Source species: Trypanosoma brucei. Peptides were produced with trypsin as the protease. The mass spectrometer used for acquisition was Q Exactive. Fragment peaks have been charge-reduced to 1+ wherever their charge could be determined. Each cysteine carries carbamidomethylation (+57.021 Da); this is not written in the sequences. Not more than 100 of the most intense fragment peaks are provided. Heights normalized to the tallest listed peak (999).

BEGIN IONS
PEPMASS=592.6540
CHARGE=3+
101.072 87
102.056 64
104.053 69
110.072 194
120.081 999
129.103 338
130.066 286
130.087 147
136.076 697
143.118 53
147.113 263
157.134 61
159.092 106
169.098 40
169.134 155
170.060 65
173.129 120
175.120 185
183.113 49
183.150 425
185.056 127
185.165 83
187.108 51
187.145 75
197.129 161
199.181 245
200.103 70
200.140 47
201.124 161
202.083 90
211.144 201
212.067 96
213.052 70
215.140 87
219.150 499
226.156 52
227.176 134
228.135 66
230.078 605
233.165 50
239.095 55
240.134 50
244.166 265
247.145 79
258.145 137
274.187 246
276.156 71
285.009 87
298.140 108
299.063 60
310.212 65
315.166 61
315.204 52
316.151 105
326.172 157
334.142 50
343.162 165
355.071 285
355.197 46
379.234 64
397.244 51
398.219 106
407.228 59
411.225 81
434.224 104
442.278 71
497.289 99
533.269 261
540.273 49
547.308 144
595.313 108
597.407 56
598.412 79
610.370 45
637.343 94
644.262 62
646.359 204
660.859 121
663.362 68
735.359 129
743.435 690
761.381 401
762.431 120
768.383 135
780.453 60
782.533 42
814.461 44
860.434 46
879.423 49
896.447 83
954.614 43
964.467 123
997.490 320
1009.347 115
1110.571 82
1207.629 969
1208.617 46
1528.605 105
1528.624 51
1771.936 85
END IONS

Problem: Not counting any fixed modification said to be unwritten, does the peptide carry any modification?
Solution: Negative.

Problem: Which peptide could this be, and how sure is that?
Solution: DNILLPLTQMGQHAPK
Assignment confidence: very strong

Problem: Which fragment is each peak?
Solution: 101.072 -> Q immonium, 104.053 -> M immonium, 110.072 -> H immonium, 129.103 -> y1-H2O, 130.087 -> y1-NH3, 147.113 -> y1, 202.083 -> a2, 212.067 -> b2-H2O, 213.052 -> b2-NH3, 226.156 -> y2-H2O, 230.078 -> b2, 244.166 -> y2, 315.166 -> a3, 315.204 -> y3, 343.162 -> b3, 595.313 -> y11-H2O^2, 637.343 -> y6, 660.859 -> y12^2, 768.383 -> y7, 879.423 -> y8-NH3, 896.447 -> y8, 997.490 -> y9, 1110.571 -> y10, 1207.629 -> y11

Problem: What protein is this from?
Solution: Uncharacterized protein (Tb07.10C21.500, Q582G8), residues 103 to 118.

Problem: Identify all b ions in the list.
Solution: b2 and b3.

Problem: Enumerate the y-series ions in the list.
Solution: y1, y2, y3, y6, y7, y8, y9, y10, y11 and y12.

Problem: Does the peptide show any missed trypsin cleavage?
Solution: None were missed.